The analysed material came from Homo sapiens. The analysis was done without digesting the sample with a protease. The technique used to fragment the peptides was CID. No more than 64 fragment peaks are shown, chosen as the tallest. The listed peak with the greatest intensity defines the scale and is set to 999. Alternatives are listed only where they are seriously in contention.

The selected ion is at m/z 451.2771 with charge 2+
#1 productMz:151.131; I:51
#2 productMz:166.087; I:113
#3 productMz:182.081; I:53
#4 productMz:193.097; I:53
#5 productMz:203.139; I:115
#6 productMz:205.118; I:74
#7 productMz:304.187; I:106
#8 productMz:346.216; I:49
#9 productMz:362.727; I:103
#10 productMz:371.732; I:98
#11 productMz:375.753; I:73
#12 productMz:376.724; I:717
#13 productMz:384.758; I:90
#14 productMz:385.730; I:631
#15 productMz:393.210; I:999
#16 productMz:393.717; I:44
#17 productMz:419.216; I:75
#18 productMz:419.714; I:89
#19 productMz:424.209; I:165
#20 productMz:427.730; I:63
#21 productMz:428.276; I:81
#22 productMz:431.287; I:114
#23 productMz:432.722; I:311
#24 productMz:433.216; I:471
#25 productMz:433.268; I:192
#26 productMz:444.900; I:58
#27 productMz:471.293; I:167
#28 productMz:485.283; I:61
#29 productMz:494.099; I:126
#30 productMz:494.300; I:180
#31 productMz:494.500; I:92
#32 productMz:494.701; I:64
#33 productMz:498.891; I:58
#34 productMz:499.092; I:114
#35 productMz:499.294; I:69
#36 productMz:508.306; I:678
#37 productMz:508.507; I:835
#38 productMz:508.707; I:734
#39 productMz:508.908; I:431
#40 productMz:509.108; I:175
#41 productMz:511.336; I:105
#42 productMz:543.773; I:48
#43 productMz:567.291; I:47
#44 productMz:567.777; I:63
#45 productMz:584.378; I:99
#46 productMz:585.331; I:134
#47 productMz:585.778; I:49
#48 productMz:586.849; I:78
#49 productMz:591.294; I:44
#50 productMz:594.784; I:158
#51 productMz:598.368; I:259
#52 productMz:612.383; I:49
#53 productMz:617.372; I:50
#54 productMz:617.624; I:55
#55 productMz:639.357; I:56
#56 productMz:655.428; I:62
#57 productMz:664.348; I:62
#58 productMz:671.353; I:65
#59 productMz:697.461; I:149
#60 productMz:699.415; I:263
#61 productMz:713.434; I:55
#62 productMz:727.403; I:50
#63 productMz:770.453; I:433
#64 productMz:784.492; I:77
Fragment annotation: 203.139 = y2 | 304.187 = y3 | 376.724 = b8-H2O++ | 385.730 = b8++ | 485.283 = b5 | 598.368 = b6 | 699.415 = b7 | 770.453 = b8
Leading candidate: GRISALTAL
Est. probability: 70%
Also possible: RQSLLTAI, probability 25%
Another sequence also explains some of the peaks.